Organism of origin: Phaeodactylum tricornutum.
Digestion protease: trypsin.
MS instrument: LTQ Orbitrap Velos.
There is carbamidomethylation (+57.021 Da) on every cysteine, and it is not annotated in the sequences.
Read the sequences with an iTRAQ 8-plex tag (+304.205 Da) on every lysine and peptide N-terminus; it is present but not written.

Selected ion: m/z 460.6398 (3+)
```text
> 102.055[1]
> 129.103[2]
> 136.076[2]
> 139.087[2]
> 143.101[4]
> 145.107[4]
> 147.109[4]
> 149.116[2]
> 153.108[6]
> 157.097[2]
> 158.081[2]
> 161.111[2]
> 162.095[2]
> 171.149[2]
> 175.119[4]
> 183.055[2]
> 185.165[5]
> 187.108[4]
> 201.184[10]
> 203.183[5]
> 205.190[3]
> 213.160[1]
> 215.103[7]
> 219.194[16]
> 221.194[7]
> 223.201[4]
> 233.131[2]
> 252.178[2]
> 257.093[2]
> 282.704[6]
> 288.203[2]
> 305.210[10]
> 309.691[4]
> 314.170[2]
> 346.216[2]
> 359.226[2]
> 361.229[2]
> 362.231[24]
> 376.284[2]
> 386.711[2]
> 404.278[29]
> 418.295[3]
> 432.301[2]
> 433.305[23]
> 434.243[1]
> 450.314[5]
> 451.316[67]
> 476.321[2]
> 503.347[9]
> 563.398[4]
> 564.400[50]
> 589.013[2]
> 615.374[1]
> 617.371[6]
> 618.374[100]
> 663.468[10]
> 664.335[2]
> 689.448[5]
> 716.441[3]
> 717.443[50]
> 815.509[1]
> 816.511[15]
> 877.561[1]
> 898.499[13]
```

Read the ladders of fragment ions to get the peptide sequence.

The uncharged mass of the precursor at m/z 460.6398 (3+) is 1378.898 Da.

y ladder as read from the C-terminus, with water plus a proton (19.018) as the base:
y1 451.316: +432.298 = K(+304.21)
y2 564.400: +113.084 = L/I
y3 663.468: +99.068 = V
y5 877.561: +214.093 = tentatively D + V, order unknown
Remainder from the last y ion to MH+: 502.34 = perhaps V + V, after taking off the terminal +304.21

b ions, from the N-terminus, starting at a proton (1.007):
b1 404.278: +403.271 = V with the terminal +304.21
b2 503.347: +99.069 = V
b3 618.374: +115.027 = D
b4 717.443: +99.069 = V
b5 816.511: +99.068 = V
Final b -> MH+ less water: 545.38 = tentatively K(+304.21) + L/I, order unknown

It matches VVDVVLK, which is 1378.901 Da by calculation. The masses do not tell L from I, so that choice is not read from the ladders.

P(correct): 99%
Matched peaks: [(185.17, "int VL-CO"), (187.11, "int VD-CO"), (213.16, "int VL"), (215.10, "int VD"), (282.70, "y2++"), (305.21, "cleaved tag"), (314.17, "int VDV"), (376.28, "a1+"), (404.28, "b1+"), (433.31, "y1-H2O+"), (451.32, "y1+"), (503.35, "b2+"), (564.40, "y2+"), (618.37, "b3+"), (663.47, "y3+"), (689.45, "a4+"), (717.44, "b4+"), (816.51, "b5+"), (877.56, "y5+")]